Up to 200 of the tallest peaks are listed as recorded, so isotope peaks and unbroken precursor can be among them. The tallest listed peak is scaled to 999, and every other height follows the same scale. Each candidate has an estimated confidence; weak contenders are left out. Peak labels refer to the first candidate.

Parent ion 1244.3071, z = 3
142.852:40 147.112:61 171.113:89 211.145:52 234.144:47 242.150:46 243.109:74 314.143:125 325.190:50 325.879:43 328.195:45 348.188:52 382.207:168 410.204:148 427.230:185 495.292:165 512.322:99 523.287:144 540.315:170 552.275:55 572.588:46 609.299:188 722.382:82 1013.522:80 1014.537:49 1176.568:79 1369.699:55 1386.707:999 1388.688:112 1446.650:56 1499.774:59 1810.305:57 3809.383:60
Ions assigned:
y1	147.112
b2	171.113
int IP	211.145
y2	234.144
b3	242.150
int GAN	243.109
int GANA	314.143
y3	348.188
b5-NH3	410.204
b5	427.230
a6	512.322
b6-NH3	523.287
b6	540.315
y5	552.275
y6	609.299
y7	722.382
y10	1176.568
y12	1386.707
y13	1499.774
Suggested sequence: LGANAILGVSM[+15.9949]AC[+71.0371]ARAAADFLQIPLYQYLGGFNSK, 90%
Protein match: Enolase (eno, P37869) | Species: Bacillus subtilis

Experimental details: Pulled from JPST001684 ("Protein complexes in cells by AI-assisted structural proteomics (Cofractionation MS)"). Material from Bacillus subtilis subsp. subtilis str. 168 was analysed. Recorded for this sample: strain: 168. The proteins were cleaved with trypsin. Measured on Q Exactive.